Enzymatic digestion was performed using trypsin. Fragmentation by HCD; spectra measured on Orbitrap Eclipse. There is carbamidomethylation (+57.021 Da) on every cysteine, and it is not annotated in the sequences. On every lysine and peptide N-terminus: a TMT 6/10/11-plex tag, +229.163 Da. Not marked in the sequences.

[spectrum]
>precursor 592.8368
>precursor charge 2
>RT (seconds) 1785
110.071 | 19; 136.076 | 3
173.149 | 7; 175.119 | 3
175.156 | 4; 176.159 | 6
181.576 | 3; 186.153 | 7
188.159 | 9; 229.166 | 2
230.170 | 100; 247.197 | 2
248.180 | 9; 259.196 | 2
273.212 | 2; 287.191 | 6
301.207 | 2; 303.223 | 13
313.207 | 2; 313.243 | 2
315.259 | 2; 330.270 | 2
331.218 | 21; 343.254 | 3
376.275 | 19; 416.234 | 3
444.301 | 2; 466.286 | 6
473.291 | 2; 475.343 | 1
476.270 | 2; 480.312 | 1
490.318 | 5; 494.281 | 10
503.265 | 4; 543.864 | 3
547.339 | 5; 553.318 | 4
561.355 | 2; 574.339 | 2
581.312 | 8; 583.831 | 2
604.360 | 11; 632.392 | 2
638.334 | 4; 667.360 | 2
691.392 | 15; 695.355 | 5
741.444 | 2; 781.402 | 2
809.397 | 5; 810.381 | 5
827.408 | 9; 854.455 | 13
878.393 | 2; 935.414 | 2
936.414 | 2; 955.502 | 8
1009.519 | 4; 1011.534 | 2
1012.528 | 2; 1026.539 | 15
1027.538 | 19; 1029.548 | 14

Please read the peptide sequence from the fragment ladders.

The precursor appears at m/z 592.8368 with charge 2+; its neutral mass is 1183.659 Da.

Beginning at water plus a proton (19.018), read the y ions from the C-terminus:
y1 376.275: +357.257 = K(+229.16)
y2 490.318: +114.043 = N
y3 547.339: +57.021 = G
y4 604.360: +57.021 = G
y5 691.392: +87.032 = S
y6 854.455: +163.063 = Y
The last y ion falls 330.21 short of MH+, which corresponds to T with the terminal +229.16

Start at 1.007 (a proton) and follow the b series from the N-terminus:
b1 331.218: +330.211 = T with the terminal +229.16
b2 494.281: +163.063 = Y
b3 581.312: +87.031 = S
b4 638.334: +57.022 = G
b5 695.355: +57.021 = G
b6 809.397: +114.042 = N
Delta mass, final b ion to full peptide (MH+ minus water): 357.26 = K(+229.16)

TYSGGNK, calculated mass 1183.660 Da, is the peptide that was matched.

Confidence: 99%
Ion assignments:
230.17,whole tag
331.22,b1
376.28,y1
691.39,y5
854.46,y6
303.22,a1
604.36,y4
494.28,b2
581.31,b3
466.29,a2
547.34,y3
809.40,b6
695.36,b5
490.32,y2
638.33,b4
553.32,a3
136.08,imm Y
781.40,a6
476.27,b2-H2O
473.29,y2-NH3
583.83,prec-H2O 2+
667.36,a5